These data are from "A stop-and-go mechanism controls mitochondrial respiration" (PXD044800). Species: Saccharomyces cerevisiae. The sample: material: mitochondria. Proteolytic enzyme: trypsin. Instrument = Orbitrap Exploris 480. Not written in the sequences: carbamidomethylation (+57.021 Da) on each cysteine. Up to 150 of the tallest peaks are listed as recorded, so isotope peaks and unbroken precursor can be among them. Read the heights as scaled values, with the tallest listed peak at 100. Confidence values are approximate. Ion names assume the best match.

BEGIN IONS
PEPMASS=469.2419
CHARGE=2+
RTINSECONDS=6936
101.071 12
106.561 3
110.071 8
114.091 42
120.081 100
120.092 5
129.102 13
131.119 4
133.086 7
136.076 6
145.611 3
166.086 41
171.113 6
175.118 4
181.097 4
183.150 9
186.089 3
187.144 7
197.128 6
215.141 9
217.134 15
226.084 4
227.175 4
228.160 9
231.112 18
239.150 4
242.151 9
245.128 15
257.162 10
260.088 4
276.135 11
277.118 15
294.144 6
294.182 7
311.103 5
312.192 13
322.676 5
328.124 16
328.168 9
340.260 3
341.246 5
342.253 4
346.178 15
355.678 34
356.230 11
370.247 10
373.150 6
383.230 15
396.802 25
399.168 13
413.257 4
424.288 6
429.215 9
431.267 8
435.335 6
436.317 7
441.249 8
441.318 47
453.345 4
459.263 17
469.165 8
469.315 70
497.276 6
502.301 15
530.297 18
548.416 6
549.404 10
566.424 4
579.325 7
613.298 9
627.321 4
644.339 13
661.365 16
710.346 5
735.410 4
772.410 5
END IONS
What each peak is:
166.086  y1+
294.144  y2+
245.128  b2+
346.178  b3+
459.263  b4+
530.297  b5+
644.339  b6+
772.410  b7+
276.135  y2-H2O+
277.118  y2-NH3+
328.168  b3-H2O+
441.249  b4-H2O+
627.321  b6-NH3+
217.134  a2+
431.267  a4+
502.301  a5+
294.182  internal PTL-H2O
312.192  internal PTL
383.230  internal PTLA
101.071  imm. Q
120.081  imm. F
Putative IDs: {"FPTLANQF": 0.99}
Mods: none
Molecular formula: C45H64N10O12
Calculated mass: 936.4705 Da
Bond coverage: 6 of 7
Taxon: Saccharomyces cerevisiae
Neutral mass: 936.469 Da
Order not shown by the fragments: F1-P2